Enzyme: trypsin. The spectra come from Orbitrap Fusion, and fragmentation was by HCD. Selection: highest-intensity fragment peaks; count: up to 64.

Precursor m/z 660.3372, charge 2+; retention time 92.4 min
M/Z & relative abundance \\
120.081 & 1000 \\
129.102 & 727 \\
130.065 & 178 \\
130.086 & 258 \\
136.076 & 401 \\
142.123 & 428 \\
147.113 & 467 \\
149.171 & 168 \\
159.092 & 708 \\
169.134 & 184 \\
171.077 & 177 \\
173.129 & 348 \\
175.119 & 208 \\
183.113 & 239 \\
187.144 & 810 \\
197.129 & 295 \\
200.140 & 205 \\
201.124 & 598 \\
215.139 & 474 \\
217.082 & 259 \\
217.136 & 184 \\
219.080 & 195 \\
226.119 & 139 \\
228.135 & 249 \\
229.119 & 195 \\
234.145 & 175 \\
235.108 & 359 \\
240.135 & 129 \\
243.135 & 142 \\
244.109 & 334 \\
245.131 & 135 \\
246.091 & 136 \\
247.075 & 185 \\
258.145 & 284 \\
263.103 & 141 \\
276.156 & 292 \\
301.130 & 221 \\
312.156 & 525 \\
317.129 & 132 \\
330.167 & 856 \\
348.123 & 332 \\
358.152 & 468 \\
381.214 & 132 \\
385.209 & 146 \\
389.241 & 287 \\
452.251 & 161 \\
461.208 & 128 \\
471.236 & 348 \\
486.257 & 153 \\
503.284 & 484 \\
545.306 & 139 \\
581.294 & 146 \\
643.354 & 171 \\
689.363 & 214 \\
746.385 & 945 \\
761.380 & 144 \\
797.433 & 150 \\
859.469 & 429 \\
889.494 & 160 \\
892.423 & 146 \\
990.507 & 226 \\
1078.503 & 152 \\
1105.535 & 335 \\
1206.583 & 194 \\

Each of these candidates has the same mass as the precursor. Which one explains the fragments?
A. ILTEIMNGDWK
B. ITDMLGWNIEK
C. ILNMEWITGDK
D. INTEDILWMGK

Candidate B. Number of matched b and y ions: 2 for A, 13 for B, 2 for C and 3 for D.

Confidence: 99%
Interpreted peaks:
129.102	y(1)-H2O
130.086	y(1)-NH3
147.113	y(1)
159.092	imm. W
187.144	a(2)
197.129	b(2)-H2O
200.140	int(NI-CO)
215.139	b(2)
217.082	int(TD)
217.136	int(ML-CO)
219.080	int(DM-CO)
228.135	int(NI)
243.135	int(IE)
244.109	int(GW)
245.131	int(ML)
247.075	int(DM)
258.145	y(2)-H2O
276.156	y(2)
301.130	int(WN)
312.156	b(3)-H2O
330.167	b(3)
348.123	int(TDM)
358.152	int(GWN)
389.241	y(3)
461.208	b(4)
471.236	int(LGWN)
486.257	y(4)-NH3
503.284	y(4)
689.363	y(5)
746.385	y(6)
859.469	y(7)
990.507	y(8)
1105.535	y(9)
1206.583	y(10)